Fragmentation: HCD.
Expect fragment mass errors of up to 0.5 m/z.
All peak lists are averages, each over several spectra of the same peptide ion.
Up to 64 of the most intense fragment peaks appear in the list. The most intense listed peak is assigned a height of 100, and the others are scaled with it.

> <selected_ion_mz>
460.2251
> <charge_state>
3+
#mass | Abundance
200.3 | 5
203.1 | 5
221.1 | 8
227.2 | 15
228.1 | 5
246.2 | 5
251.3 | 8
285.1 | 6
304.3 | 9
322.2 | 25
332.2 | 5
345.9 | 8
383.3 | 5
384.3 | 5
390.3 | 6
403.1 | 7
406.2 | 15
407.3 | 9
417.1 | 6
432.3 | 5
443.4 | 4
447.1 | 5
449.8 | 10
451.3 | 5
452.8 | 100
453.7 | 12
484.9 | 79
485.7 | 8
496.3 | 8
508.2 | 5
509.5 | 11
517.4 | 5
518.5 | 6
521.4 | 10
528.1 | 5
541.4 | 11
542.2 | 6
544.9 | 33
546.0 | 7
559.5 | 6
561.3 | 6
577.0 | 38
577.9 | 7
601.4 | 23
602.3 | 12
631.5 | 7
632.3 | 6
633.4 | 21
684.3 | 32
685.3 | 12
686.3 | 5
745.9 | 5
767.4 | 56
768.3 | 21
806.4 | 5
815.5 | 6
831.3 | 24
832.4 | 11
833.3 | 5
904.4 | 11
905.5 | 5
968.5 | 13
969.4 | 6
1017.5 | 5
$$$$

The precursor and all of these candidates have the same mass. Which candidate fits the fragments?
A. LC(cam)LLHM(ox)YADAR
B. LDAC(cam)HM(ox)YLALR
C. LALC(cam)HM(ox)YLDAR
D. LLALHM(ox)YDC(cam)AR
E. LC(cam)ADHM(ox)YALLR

Candidate D, LLALHM(ox)YDC(cam)AR.

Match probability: 99%
Fragment matches: 227.2 b2+, 246.2 y2+, 383.3 a4+, 406.2 y3+, 484.9 y7++, 521.4 y4+, 541.4 y8++, 577.0 y9++, 633.4 y10++, 684.3 y5+, 685.3 y5+ isotope, 831.3 y6+, 832.4 y6+ isotope, 968.5 y7+, 969.4 y7+ isotope